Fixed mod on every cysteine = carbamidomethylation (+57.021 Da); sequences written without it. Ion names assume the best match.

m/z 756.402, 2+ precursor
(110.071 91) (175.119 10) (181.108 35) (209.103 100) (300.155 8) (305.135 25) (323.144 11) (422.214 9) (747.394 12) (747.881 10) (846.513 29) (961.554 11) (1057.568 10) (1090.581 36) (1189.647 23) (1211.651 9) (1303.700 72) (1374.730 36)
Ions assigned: H immonium = 110.071, y1 = 175.119, a2 = 181.108, b2 = 209.103, int(DAI) = 300.155, b3-H2O = 305.135, b3 = 323.144, b4 = 422.214, parent-H2O^2 = 747.394, parent-NH3^2 = 747.881, y7 = 846.513, y8 = 961.554, y9 = 1090.581, y10 = 1189.647, y11 = 1303.700, y12 = 1374.730
Likeliest peptide: HANVEDAIFQLVR
Reliability: high
Matched intensity: 97%
Bond coverage: 7 of 12
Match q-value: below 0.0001
From protein: Inosine 5-monophosphate dehydrogenase (RAM_03950, A0A9R0NRF6)
Position in protein: 86-98
Protein's organism: Amycolatopsis mediterranei
Residues the ladder does not order: A7-V12

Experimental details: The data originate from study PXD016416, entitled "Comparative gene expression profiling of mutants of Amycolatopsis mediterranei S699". The specimen is from Amycolatopsis mediterranei S699. The sample: material: cells. Enzymatic digestion was performed using trypsin. MS instrument: Q Exactive.